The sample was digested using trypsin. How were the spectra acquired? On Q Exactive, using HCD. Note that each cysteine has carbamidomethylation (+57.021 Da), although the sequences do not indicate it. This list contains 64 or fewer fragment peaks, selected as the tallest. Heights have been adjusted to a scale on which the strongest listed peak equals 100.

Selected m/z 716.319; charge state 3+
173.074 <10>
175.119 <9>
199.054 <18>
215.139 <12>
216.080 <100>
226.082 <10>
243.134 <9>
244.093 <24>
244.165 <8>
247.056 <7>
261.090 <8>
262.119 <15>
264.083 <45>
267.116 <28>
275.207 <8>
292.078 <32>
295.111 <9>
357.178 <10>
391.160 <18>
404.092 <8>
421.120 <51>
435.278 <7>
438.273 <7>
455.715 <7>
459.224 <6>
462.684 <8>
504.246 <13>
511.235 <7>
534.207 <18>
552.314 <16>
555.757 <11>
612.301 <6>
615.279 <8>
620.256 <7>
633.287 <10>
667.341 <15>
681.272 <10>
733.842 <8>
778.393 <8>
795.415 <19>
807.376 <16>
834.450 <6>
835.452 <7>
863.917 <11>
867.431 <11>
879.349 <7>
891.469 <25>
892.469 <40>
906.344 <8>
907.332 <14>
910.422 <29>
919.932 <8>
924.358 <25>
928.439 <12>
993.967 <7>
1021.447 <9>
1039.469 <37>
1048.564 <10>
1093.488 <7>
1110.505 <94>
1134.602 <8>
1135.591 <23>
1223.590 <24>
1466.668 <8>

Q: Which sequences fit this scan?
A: CMELFNEIAEDQDNYKK
Posterior probability: 0.99

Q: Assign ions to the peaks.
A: EL-CO internal = 215.139, NE-H2O internal = 226.082, EL internal = 243.134, NE internal = 244.093, ME internal = 261.090, FN internal = 262.119, a2 = 264.083, y2 = 275.207, b2 = 292.078, NEI internal = 357.178, FNE internal = 391.160, b3 = 421.120, y3 = 438.273, y7²⁺ = 455.715, ELFN internal = 504.246, y8-H2O²⁺ = 511.235, b4 = 534.207, y4 = 552.314, y9²⁺ = 555.757, y10²⁺ = 612.301, y5 = 667.341, b5 = 681.272, y12²⁺ = 733.842, y13²⁺ = 807.376, y14²⁺ = 863.917, b7-H2O = 906.344, b7-NH3 = 907.332, y7 = 910.422, y15-NH3²⁺ = 919.932, b7 = 924.358, y15²⁺ = 928.439, y16²⁺ = 993.967, y8 = 1039.469, y9-NH3 = 1093.488, y9 = 1110.505, y10 = 1223.590, y12 = 1466.668